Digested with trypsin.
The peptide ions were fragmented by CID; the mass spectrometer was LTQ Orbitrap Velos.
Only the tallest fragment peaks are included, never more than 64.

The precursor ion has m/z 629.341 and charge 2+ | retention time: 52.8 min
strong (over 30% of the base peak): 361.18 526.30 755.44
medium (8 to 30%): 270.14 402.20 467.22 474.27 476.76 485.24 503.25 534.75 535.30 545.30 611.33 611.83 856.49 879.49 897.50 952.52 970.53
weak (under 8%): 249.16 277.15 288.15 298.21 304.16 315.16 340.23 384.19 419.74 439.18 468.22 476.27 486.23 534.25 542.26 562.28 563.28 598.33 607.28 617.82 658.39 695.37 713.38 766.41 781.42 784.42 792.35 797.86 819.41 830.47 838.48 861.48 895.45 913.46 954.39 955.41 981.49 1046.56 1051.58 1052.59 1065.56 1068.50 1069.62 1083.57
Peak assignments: 304.16 is y2; 361.18 is y3; 474.27 is y4; 545.30 is y5; 658.39 is y6; 755.44 is y7; 856.49 is y8; 970.53 is y9; 535.30 is y10^2; 288.15 is b3; 402.20 is b4; 503.25 is b5; 713.38 is b7; 784.42 is b8; 897.50 is b9; 1083.57 is b11; 838.48 is y8-H2O; 419.74 is y8-H2O^2; 952.52 is y9-H2O; 476.76 is y9-H2O^2; 1051.58 is y10-H2O; 526.30 is y10-H2O^2; 270.14 is b3-H2O; 384.19 is b4-H2O; 485.24 is b5-H2O; 695.37 is b7-H2O; 766.41 is b8-H2O; 879.49 is b9-H2O; 1065.56 is b11-H2O; 298.21 is internal-IAL; 315.16 is internal-TVN
Rank 1: STVNTPIALGER (secure, 99%)
Chemical formula: C53H92N16O19
Monoisotopic mass: 1256.6725 Da
Bonds covered: 10 of 11
Measured neutral mass: 1256.667 Da
Order taken from the database: S1-T2